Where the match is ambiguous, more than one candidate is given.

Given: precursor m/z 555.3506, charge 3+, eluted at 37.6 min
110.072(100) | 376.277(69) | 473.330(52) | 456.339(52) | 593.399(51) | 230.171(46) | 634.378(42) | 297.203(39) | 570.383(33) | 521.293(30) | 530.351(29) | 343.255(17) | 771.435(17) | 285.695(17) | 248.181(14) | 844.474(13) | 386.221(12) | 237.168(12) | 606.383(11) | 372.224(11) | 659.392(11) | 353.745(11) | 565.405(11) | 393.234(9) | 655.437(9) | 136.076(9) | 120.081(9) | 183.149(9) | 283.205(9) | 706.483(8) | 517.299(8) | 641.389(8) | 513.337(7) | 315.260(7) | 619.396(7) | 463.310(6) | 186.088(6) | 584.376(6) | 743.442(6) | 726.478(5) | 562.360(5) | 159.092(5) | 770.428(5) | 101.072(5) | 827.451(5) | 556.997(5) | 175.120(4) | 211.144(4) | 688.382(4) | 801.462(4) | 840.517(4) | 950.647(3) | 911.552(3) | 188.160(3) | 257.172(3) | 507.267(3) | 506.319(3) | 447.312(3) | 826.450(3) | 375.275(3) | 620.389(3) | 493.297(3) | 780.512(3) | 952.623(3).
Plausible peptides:
* [+229.1629]-YQIHIPLPPK[+229.1629]: fairly high, 95%
Precursor error: +4.4 ppm | Intensity explained: 53% | Protein: 26S proteasome regulatory subunit 7 (PSMC2, P35998) | Residues: 147-156 | Taxon: Homo sapiens | Order taken from the database: P6-L7
Peak labels:
101.072: immonium Q
110.072: immonium H
136.076: immonium Y
183.149: internal IP-CO
211.144: internal IP
230.171: whole tag
237.168: y2++
285.695: y3++
376.277: y1
386.221: b4++
393.234: b1
473.330: y2
493.297: a2
521.293: b2
570.383: y3
606.383: a3
634.378: b3
743.442: a4
771.435: b4
780.512: y5
Likely interfering peptide: [+229.1629]-ILHLLGQEGPK[+229.1629], charge 3, m/z 555.02; its peaks: b2 456.339, y3 530.351, b3 593.399, y4 659.392, b4 706.483, y6 844.474

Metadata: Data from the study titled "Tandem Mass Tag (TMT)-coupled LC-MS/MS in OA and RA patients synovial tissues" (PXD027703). The sample material stems from Homo sapiens. The sample: run type: fraction series; material: synovial tissue; mixed groups: rheumatoid arthritis pools and osteoarthritis pools; extract: high pH reversed-phase peptide fraction. Cleaved with trypsin. MS2 spectra: HCD, acquired on Q Exactive.